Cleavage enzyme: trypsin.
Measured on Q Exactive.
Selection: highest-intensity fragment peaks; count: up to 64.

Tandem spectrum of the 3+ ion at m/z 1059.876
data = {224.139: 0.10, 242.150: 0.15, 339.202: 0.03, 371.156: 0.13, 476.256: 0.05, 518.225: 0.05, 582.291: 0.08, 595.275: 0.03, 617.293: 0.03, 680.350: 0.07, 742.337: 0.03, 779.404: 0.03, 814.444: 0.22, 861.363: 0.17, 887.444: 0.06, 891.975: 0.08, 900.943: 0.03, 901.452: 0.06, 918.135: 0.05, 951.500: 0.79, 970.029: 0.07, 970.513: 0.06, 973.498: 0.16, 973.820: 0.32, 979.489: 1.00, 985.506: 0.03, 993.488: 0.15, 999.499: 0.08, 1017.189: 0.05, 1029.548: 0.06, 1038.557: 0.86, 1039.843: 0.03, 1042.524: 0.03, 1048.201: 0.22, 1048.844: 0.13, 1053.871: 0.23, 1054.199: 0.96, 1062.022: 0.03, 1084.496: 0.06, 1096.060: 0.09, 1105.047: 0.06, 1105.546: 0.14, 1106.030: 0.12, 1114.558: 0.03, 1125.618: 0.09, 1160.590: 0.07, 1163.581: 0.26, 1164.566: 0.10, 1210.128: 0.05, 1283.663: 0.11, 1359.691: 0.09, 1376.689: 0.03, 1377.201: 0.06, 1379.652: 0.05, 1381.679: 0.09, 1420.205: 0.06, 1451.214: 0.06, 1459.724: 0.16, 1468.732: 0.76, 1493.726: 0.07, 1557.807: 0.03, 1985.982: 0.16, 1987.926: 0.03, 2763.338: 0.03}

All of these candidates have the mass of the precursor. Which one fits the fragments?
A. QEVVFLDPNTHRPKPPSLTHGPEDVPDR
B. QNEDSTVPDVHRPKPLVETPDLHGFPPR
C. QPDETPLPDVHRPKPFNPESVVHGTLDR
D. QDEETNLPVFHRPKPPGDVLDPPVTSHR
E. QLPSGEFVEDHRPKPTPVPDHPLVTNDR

E, i.e. QLPSGEFVEDHRPKPTPVPDHPLVTNDR. Match counts for b and y ions: 1 for A, 0 for B, 0 for C, 0 for D and 21 for E.

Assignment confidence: 99%
Fragment annotation: 814.444 = y7+, 951.500 = y8+, 476.256 = y8++, 1163.581 = y10+, 582.291 = y10++, 1359.691 = y12+, 680.350 = y12++, 1557.807 = y14+, 779.404 = y14++, 891.975 = y16++, 970.029 = y17++, 1038.557 = y18++, 1096.060 = y19++, 1160.590 = y20++, 1210.128 = y21++, 1283.663 = y22++, 1376.689 = y24++, 1420.205 = y25++, 1468.732 = y26++, 979.489 = y26+++, 1017.189 = y27+++, 242.150 = b2+, 339.202 = b3+, 1029.548 = y18-H2O++, 1459.724 = y26-H2O++, 224.139 = b2-H2O+, 595.275 = b6-NH3+, 742.337 = b7-NH3+, 1084.496 = b10-H2O+, 900.943 = b16-H2O++, 901.452 = b16-NH3++, 999.499 = b18-NH3++, 1105.047 = b20-H2O++, 1105.546 = b20-NH3++, 1493.726 = b27-NH3++, 1053.871 = prec-H2O+++, 1054.199 = prec-NH3+++, 371.156 = internal PSGE, 518.225 = internal PSGEF, 617.293 = internal PSGEFV, 1377.201 = y24++ 13C